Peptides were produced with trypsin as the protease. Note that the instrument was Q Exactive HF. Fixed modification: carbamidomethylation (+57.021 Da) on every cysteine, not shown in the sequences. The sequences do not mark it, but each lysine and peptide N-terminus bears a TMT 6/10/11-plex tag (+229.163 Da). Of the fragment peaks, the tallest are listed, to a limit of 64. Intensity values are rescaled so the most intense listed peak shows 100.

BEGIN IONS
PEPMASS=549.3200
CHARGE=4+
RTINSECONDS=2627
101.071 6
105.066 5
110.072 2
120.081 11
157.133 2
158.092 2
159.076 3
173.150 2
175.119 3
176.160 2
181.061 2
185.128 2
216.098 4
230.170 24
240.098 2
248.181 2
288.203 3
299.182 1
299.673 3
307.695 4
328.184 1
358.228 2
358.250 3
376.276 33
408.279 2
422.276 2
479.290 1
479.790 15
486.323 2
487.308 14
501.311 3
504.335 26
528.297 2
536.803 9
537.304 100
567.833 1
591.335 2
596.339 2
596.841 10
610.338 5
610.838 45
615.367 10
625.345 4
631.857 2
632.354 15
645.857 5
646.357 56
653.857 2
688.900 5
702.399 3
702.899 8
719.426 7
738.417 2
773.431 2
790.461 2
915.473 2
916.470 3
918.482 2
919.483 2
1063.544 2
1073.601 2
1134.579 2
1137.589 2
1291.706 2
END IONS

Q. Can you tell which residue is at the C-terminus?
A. K (lysine).

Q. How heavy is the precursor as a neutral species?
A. Using (m/z − 1.00728) × 4, the mass is 2193.251 Da.

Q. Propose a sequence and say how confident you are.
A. QKQDDFALASQQK
How sure: very strong, 99%

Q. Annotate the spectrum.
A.
imm. Q	101.071
imm. F	120.081
int. AL-CO	157.133
int. AS	159.076
int. AL	185.128
int. SQ	216.098
tag ion	230.170
b1	358.228
b2²⁺	358.250
y1	376.276
b3²⁺	422.276
b4²⁺	479.790
y2-H2O	486.323
y2-NH3	487.308
y2	504.335
b5-H2O²⁺	528.297
b5²⁺	537.304
b6²⁺	610.838
y3-NH3	615.367
b7²⁺	646.357
y4-NH3	702.399
b8²⁺	702.899
y4	719.426
b9²⁺	738.417
y5-NH3	773.431
y5	790.461
b5	1073.601
b7	1291.706